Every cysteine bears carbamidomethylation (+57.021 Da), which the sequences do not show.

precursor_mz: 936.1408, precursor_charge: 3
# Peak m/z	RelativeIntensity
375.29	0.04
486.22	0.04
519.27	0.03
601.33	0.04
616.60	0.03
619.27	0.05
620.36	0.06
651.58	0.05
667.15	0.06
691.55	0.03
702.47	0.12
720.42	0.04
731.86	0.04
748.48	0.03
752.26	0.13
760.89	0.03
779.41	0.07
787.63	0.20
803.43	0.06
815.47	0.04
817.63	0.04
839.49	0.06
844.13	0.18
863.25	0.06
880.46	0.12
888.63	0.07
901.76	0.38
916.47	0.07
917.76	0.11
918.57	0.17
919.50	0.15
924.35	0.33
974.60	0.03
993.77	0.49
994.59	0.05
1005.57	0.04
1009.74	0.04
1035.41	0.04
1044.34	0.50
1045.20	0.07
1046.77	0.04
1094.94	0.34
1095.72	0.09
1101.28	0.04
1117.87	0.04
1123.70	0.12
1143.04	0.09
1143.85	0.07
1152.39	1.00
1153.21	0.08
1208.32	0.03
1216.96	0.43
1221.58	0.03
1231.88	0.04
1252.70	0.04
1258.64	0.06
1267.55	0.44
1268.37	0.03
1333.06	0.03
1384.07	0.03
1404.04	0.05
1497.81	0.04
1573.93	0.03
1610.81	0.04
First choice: SGETEDTTIADIAVATNAGQIKTGSLSR (prob. 99%)
Mods: none
Formula: C115H196N34O47
Error: +0.5 ppm
Matched intensity: 64%
Cleavages seen: 13 of 27
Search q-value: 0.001
Protein's organism: Staphylococcus aureus
Neutral mass: 2805.401 Da
Interpreted peaks: 486.22 = b5-H2O; 519.27 = y5; 619.27 = b6; 620.36 = y6; 702.47 = y14^2 or b14^2; 720.42 = b7; 748.48 = y7; 752.26 = y15^2; 787.63 = y16^2; 844.13 = y17^2; 901.76 = y18^2; 916.47 = b9-H2O; 993.77 = y20^2; 1005.57 = b10; 1044.34 = y21^2; 1046.77 = y10; 1094.94 = y22^2; 1143.04 = y23-H2O^2; 1152.39 = y23^2; 1216.96 = y24^2 or b25^2; 1267.55 = y25^2; 1573.93 = y16

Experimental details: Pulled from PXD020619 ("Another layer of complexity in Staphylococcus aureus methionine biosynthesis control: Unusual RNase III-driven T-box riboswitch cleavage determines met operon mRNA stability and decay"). Source species: Staphylococcus aureus subsp. aureus str. Newman. Sample details: strain: Newman; material: cells; medium: chemically defined medium without methionine; treatment: methionine addition after methionine deprivation; dose: 10 mM methionine. Peptides were produced with trypsin as the protease. Fragment tolerance: 0.5 m/z.